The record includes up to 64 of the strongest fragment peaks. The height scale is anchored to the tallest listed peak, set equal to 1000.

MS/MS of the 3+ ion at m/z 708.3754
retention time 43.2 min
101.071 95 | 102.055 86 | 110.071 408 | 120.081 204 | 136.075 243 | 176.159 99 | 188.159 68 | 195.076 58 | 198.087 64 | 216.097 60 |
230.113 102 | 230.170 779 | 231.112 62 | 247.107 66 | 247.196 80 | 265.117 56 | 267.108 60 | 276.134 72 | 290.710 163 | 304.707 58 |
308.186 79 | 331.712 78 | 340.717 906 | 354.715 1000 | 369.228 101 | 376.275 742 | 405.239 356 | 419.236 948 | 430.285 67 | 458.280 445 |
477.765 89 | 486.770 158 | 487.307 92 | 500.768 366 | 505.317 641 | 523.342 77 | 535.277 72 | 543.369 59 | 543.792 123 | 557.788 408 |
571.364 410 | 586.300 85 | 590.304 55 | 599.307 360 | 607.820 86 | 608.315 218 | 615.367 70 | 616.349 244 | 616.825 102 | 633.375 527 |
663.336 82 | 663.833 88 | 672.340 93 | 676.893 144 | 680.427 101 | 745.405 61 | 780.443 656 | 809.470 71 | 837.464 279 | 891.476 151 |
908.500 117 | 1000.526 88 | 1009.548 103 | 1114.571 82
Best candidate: [TMT6plex]-K[Succinyl]LHEYNTQFQEK[TMT6plex] (confidence 90%)
Elemental formula: C90[13C]8H149N21[15N]2O29 | Calculated mass: 2122.1101 Da | Precursor error: -2.7 ppm | Cleavages seen: 11 of 11 | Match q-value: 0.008 | Protein: Phosphatidylinositol 3-kinase regulatory subunit alpha (Pik3r1, P26450) | Taxon: Mus musculus | Neutral mass: 2122.104 Da | Order not shown by the fragments: none
Peak identities: 376.28 y(1); 505.32 y(2); 633.38 y(3); 780.44 y(4); 908.50 y(5); 1009.55 y(6); 458.28 b(1); 571.36 b(2); 354.72 b(3)++; 837.46 b(4); 419.24 b(4)++; 1000.53 b(5); 500.77 b(5)++; 1114.57 b(6); 557.79 b(6)++; 608.32 b(7)++; 672.34 b(8)++; 487.31 y(2)-H2O; 615.37 y(3)-H2O; 616.35 y(3)-NH3; 308.19 y(3)-H2O++; 891.48 y(5)-NH3; 599.31 b(7)-H2O++; 663.34 b(8)-H2O++; 663.83 b(8)-NH3++; 430.29 a(1); 543.37 a(2); 680.43 a(3); 809.47 a(4); 198.09 internal-NT-H2O; 216.10 internal-NT; 230.11 internal-TQ; 267.11 internal-HE; 276.13 internal-QF; 101.07 imm. Q; 102.06 imm. E; 110.07 imm. H; 120.08 imm. F; 136.08 imm. Y; 230.17 tag ion

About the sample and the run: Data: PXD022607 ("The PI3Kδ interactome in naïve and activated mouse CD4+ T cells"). The sample originates from Mus musculus. Experimental condition: material: CD4+ T cell blasts; extract: streptavidin affinity purification; mixed: p110δ-AviTag vs control pull-down, unstimulated vs TCR-stimulated. Enzymatic digestion was performed using trypsin. Peptides were fragmented with HCD and the spectra were recorded on Q Exactive Plus.